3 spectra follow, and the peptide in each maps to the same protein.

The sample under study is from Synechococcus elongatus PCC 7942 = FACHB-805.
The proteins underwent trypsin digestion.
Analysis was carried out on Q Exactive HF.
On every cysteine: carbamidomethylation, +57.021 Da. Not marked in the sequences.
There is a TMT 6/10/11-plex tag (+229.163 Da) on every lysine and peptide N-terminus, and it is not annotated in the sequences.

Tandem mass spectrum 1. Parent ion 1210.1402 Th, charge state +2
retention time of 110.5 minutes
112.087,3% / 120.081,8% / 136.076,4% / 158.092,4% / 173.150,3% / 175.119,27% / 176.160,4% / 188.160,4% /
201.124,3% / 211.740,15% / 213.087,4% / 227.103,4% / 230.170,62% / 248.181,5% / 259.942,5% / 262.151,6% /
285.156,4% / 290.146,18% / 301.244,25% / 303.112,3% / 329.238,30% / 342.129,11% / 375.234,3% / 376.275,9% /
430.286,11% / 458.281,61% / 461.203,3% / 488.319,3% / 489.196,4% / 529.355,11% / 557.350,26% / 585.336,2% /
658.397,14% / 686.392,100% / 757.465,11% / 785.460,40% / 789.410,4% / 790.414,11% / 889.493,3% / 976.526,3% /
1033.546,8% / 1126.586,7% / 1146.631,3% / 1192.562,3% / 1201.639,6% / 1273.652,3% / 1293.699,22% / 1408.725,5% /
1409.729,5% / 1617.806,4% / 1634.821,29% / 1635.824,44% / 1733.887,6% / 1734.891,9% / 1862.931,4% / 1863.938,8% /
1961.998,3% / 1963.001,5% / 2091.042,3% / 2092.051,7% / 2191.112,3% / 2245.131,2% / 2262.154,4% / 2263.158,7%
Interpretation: VEVEVPEDFLGSVMGNLISR
ID confidence: 0.99
Other candidates: none in contention
Matched peaks: y1 at 175.12, y2 at 262.15, y3 at 375.23, y4 at 488.32, y8 at 889.49, y9 at 976.53, y10 at 1033.55, y11 at 1146.63, y12 at 1293.70, y13 at 1408.73, y15 at 1634.82, y16 at 1733.89, y17 at 1862.93, y18 at 1962.00, y19 at 2091.04, b1 at 329.24, b2 at 458.28, b3 at 557.35, b4 at 686.39, b5 at 785.46, b8 at 1126.59, b9 at 1273.65, y1-17 at 158.09, y5-17 at 585.34, y15-17 at 1617.81, a1 at 301.24, a2 at 430.29, a3 at 529.36, a4 at 658.40, a5 at 757.47, int. IS at 201.12, int. PE at 227.10, int. GNL at 285.16, int. MGN at 303.11, int. PED at 342.13, int. PEDF at 489.20, immonium R-17 at 112.09, immonium F at 120.08, intact tag at 230.17, y13 M+1 at 1409.73, y15 M+1 at 1635.82, y16 M+1 at 1734.89, y17 M+1 at 1863.94, y18 M+1 at 1963.00

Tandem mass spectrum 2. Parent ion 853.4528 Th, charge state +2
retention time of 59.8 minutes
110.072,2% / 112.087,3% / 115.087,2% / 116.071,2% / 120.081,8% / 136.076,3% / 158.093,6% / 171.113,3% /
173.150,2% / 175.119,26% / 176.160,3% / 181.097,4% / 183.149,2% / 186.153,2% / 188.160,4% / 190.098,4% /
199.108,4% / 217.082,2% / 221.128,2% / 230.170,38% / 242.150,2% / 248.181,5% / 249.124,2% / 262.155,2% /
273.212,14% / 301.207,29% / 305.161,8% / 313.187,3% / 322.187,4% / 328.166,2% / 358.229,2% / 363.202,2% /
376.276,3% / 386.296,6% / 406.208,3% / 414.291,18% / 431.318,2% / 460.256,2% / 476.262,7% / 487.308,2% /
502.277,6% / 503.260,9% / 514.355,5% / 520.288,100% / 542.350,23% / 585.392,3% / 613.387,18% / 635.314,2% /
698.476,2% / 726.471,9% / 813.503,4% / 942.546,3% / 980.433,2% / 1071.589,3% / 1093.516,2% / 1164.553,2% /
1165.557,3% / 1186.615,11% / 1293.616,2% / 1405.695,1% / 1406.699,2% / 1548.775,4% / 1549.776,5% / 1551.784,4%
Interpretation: ALQALSEEDPTFR
ID confidence: 0.99
Other candidates: none in contention
Matched peaks: y1 at 175.12, y2 at 322.19, y4 at 520.29, y5 at 635.31, y8 at 980.43, y9 at 1093.52, y10 at 1164.55, y12 at 1405.70, b1 at 301.21, b2 at 414.29, b3 at 542.35, b4 at 613.39, b5 at 726.47, b6 at 813.50, b7 at 942.55, b8 at 1071.59, b9 at 1186.62, y1-17 at 158.09, y2-17 at 305.16, y3-17 at 406.21, y4-18 at 502.28, y4-17 at 503.26, a1 at 273.21, a2 at 386.30, a3 at 514.36, a4 at 585.39, a5 at 698.48, int. PT-28 at 171.11, int. PT-18 at 181.10, int. PT at 199.11, int. SE at 217.08, int. TF-28 at 221.13, int. LQ at 242.15, int. TF at 249.12, int. LQA at 313.19, immonium R-17 at 112.09, immonium F at 120.08, intact tag at 230.17, y10 M+1 at 1165.56, y12 M+1 at 1406.70

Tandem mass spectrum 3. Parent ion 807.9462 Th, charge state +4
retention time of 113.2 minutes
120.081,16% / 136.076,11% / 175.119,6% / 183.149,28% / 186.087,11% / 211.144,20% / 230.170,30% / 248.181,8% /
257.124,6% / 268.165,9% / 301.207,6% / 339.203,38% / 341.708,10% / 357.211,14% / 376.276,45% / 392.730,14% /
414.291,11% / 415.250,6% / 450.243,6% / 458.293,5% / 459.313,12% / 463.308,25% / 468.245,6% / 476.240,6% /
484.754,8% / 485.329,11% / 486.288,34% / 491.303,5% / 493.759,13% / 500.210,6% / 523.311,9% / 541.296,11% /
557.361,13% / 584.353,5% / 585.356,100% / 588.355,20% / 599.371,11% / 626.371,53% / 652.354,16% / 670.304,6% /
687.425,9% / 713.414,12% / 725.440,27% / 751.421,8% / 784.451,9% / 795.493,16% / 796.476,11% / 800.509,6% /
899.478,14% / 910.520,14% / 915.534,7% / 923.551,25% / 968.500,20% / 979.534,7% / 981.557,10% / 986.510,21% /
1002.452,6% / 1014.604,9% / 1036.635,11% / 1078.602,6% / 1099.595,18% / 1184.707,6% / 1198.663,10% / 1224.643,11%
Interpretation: ANAVPIQIPIGAESDFQGIVDLVEM(ox)K
ID confidence: 0.99
Other candidates: none in contention
Matched peaks: y1 at 376.28, y2 at 523.31, y3 at 652.35, y4 at 751.42, y6 at 979.53, y7 at 1078.60, b1 at 301.21, b2 at 415.25, b3 at 486.29, b4 at 585.36, b6 at 795.49, b7 at 923.55, b8 at 1036.64, y2-64 at 459.31, y3-64 at 588.36, y4-64 at 687.43, y5-64 at 800.51, y6-64 at 915.53, y7-64 at 1014.60, y9-64 at 1184.71, a3 at 458.29, a4 at 557.36, int. AVP at 268.17, int. PIQ at 339.20, int. PIGAE at 468.25, immonium F at 120.08, intact tag at 230.17

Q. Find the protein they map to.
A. Elongation factor G (fusA, Q31PV4).

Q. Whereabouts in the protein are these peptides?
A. ANAVPIQIPIGAESDFQGIVDLVEMK (157-182), ALQALSEEDPTFR (426-438), VEVEVPEDFLGSVMGNLISR (607-626).

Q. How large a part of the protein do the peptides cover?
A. The peptides cover 59 of the 694 residues, i.e. 9%.